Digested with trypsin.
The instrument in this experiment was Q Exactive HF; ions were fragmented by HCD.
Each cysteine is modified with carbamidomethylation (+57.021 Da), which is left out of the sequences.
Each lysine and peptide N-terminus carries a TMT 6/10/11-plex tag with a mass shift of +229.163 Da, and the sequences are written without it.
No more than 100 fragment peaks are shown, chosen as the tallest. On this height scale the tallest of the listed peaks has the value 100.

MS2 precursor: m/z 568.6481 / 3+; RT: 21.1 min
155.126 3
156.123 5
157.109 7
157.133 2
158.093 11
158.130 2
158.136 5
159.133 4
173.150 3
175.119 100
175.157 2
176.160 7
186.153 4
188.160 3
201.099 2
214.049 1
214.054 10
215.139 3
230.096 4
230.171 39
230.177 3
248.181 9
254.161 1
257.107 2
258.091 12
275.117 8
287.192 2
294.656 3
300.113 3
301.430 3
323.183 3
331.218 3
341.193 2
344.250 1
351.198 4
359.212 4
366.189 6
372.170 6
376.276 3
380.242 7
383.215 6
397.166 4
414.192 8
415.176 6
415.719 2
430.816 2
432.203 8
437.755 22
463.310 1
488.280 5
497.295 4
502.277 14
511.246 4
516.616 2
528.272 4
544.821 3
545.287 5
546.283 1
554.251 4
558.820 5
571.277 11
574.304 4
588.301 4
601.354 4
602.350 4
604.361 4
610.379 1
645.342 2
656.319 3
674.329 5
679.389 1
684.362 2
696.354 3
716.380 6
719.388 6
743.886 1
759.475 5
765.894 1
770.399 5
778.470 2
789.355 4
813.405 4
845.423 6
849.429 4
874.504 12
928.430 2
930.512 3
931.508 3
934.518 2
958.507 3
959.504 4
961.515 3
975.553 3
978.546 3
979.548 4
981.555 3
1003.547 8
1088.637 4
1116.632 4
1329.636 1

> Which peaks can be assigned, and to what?
175.119: y1 +R | 331.218: y2 +R | 588.301: y4 +PC | 294.656: y4²⁺ | 351.198: y5²⁺ +I | 415.719: y6²⁺ +E | 287.192: b1 +G | 759.475: b3 +KD | 380.242: b3²⁺ | 874.504: b4 +D | 437.755: b4²⁺ | 1003.547: b5 +E | 502.277: b5²⁺ | 1116.632: b6 +I | 558.820: b6²⁺ | 157.109: y1-H2O | 158.093: y1-NH3 | 571.277: y4-NH3 | 684.362: y5-NH3 | 813.405: y6-NH3 | 928.430: y7-NH3 | 975.553: a5 | 1088.637: a6 | 414.192: PCR internal | 230.171: tag ion

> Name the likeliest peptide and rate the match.
GKDDEIPCRR
Match confidence: confident, 99%
Other contenders: none in contention